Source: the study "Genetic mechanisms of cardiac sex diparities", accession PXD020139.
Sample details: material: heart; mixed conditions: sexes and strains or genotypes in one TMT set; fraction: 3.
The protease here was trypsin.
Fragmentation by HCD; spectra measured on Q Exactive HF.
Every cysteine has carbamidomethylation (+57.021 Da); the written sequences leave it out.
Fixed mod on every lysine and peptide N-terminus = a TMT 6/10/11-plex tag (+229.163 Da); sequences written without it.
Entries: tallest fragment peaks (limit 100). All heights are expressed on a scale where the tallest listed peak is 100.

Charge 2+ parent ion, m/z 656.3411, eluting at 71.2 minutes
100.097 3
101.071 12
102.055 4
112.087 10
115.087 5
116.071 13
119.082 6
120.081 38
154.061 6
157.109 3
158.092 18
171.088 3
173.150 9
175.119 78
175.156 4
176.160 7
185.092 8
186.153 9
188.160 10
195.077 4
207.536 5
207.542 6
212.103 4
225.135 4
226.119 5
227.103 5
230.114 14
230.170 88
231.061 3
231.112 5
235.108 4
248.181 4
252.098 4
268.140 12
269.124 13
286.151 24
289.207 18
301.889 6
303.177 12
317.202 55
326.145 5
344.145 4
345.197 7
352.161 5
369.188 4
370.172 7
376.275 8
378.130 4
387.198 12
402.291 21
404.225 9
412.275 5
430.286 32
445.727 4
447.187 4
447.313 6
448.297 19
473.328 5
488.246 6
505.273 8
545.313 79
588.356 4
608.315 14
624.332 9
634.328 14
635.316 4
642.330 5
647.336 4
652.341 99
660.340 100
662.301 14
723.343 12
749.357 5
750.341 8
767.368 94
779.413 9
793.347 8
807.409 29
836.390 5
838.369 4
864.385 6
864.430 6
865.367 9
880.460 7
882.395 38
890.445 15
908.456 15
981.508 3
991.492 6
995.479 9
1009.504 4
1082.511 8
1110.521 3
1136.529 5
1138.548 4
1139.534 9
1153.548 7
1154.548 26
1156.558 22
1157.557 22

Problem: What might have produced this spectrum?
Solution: SLN[Deamidated]DFTTQR (high)

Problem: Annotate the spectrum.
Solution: 175.119 y(1); 303.177 y(2); 404.225 y(3); 505.273 y(4); 652.341 y(5); 767.368 y(6); 882.395 y(7); 995.479 y(8); 317.202 b(1); 430.286 b(2); 545.313 b(3); 660.340 b(4); 807.409 b(5); 908.456 b(6); 1009.504 b(7); 157.109 y(1)-H2O; 158.092 y(1)-NH3; 286.151 y(2)-NH3; 387.198 y(3)-NH3; 488.246 y(4)-NH3; 634.328 y(5)-H2O; 635.316 y(5)-NH3; 749.357 y(6)-H2O; 750.341 y(6)-NH3; 864.385 y(7)-H2O; 865.367 y(7)-NH3; 412.275 b(2)-H2O; 642.330 b(4)-H2O; 890.445 b(6)-H2O; 991.492 b(7)-H2O; 289.207 a(1); 402.291 a(2); 779.413 a(5); 880.460 a(6); 981.508 a(7); 647.336 p-H2O^2; 212.103 internal TQ-H2O; 230.114 internal TQ; 231.061 internal N[Deamidated]D; 344.145 internal LN[Deamidated]D; 378.130 internal N[Deamidated]DF; 101.071 imm Q; 112.087 imm R-NH3; 120.081 imm F; 230.170 cleaved tag

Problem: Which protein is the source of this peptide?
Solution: Myosin-6 (Myh6, Q02566), residues 1271 to 1279.

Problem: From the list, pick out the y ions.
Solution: y1, y2, y3, y4, y5, y6, y7 and y8.